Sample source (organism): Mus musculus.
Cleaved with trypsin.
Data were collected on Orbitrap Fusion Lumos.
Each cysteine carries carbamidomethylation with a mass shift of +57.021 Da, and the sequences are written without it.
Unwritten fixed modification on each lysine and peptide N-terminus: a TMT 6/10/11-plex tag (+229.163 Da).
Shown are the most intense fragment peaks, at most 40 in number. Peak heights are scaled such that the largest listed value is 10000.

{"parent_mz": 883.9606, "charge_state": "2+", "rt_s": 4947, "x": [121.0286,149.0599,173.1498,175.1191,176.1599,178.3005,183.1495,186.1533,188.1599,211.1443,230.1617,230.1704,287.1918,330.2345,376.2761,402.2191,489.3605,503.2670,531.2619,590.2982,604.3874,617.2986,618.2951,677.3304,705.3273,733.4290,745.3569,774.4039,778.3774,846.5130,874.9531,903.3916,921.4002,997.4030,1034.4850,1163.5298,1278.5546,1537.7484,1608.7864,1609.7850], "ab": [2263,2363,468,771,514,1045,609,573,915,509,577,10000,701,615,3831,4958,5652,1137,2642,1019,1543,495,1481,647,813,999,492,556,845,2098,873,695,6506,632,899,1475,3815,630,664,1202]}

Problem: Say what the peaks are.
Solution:
- intact tag, 230.1704
- b1, 287.1918
- y1, 376.2761
- b2, 402.2191
- y2, 489.3605
- a3, 503.2670
- b3, 531.2619
- a4, 590.2982
- y3, 604.3874
- b4, 618.2951
- a5, 677.3304
- b5, 705.3273
- y4, 733.4290
- y5, 846.5130
- parent-H2O 2+, 874.9531
- b7-H2O, 903.3916
- b7, 921.4002
- b8, 1034.4850
- b9, 1163.5298
- b10, 1278.5546

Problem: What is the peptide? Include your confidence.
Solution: GDESSTDLEDLK - 99%

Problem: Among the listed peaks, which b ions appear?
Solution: b1, b2, b3, b4, b5, b7, b8, b9 and b10.

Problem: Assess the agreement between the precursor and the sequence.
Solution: m/z (calc) = 883.9566; error = +4.5 ppm.